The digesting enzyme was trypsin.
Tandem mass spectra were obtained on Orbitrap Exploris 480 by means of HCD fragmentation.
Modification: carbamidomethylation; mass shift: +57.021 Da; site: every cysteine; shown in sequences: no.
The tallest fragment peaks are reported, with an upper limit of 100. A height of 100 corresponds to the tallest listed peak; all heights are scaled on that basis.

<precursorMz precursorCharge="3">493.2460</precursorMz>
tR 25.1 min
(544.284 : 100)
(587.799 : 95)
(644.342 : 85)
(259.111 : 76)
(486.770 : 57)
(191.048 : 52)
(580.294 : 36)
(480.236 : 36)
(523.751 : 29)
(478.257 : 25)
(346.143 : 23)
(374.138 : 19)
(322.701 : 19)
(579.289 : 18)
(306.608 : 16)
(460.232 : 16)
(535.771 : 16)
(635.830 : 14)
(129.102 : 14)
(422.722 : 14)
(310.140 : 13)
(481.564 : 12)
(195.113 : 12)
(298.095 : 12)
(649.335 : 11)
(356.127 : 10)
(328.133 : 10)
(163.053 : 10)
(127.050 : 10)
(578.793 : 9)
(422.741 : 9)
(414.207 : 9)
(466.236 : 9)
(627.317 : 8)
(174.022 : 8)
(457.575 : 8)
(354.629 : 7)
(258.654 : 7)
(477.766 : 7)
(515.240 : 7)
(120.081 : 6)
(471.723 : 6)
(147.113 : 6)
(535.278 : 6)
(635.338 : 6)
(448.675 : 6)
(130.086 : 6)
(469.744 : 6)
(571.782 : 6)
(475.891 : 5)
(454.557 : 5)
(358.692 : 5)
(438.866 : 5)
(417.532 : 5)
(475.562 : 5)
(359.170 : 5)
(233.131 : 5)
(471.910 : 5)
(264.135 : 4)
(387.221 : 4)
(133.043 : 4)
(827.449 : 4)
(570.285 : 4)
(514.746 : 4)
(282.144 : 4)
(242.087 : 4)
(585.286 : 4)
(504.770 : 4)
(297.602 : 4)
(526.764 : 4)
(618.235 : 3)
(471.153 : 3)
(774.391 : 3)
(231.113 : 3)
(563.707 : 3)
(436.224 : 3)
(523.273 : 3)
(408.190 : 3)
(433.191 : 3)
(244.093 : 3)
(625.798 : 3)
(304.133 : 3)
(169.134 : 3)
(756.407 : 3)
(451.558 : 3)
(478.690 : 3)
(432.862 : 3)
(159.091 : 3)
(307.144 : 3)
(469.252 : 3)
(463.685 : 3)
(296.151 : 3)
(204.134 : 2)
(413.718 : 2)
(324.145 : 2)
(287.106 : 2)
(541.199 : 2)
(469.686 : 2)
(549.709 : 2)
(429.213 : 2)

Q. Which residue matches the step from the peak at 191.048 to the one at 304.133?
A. Peak-to-peak difference 113.085; matches leucine or isoleucine (L/I), residue mass 113.084.

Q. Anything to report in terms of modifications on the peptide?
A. Yes, this peptide has carbamylation on the N-terminus and oxidation on M1.

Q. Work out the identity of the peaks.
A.
y1 +K: 147.113
y5(2+): 322.701
y6(2+) +E: 387.221
y7(2+) +A: 422.741
y8(2+) +Q: 486.770
y9(2+) +D: 544.284
y10(2+) +S: 587.799
y11(2+) +L: 644.342
b1 +[Carbamyl]-M[Oxidation]: 191.048
b2 +L: 304.133
y1-18: 129.102
y1-17: 130.086
y6-17: 756.407
y7-17: 827.449
y8-18(2+): 477.766
y8-17(2+): 478.257
y9-18(2+): 535.278
y9-17(2+): 535.771
y10-18(2+): 578.793
y10-17(2+): 579.289
y11-18(2+): 635.338
y11-17(2+): 635.830
a1: 163.053
prec-64(3+): 471.910
internal DQ: 244.093

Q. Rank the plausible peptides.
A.
1. [Carbamyl]-M[Oxidation]LSDQAEARRNK, probability 90%

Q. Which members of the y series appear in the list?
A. y1, y5, y6, y7, y8, y9, y10 and y11.